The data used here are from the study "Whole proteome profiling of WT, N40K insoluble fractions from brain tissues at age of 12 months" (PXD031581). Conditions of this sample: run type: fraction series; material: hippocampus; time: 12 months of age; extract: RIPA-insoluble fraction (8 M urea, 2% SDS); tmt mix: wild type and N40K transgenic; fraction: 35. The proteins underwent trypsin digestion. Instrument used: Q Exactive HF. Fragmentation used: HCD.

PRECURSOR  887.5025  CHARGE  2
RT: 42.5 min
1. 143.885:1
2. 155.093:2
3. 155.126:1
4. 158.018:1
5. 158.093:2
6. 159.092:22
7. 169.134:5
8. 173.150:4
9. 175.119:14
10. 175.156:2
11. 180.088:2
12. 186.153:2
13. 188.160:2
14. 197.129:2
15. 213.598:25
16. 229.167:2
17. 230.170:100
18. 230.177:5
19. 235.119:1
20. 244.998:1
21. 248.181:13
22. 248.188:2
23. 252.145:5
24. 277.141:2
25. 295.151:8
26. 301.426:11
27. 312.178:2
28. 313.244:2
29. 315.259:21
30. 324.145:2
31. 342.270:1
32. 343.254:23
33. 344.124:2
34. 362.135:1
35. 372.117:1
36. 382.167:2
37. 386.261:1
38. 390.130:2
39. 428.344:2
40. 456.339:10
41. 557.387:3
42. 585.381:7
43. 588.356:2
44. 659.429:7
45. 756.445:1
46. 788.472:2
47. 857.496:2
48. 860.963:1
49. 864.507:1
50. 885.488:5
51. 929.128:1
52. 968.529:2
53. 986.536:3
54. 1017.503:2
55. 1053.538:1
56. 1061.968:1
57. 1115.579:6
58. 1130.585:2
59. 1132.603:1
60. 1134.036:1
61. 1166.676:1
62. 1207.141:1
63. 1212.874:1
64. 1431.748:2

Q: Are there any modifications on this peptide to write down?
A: Yes, it has a TMT 6/10/11-plex tag on the N-terminus and a TMT 6/10/11-plex tag on K9.

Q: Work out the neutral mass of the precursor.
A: 1772.990 Da, found by subtracting 1.00728 from the m/z and multiplying the difference by 2.

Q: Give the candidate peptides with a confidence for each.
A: [TMT6plex]-IIENGETEK[TMT6plex]PVS (0.99)

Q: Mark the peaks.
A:
230.17	intact tag
315.26	a1
343.25	b1
428.34	a2
456.34	b2
557.39	a3
585.38	b3
588.36	int(TEK[TMT6plex])
659.43	y4
756.45	b5
788.47	y5
857.50	a6
885.49	b6
968.53	b7-H2O
986.54	b7
1115.58	b8
1431.75	y11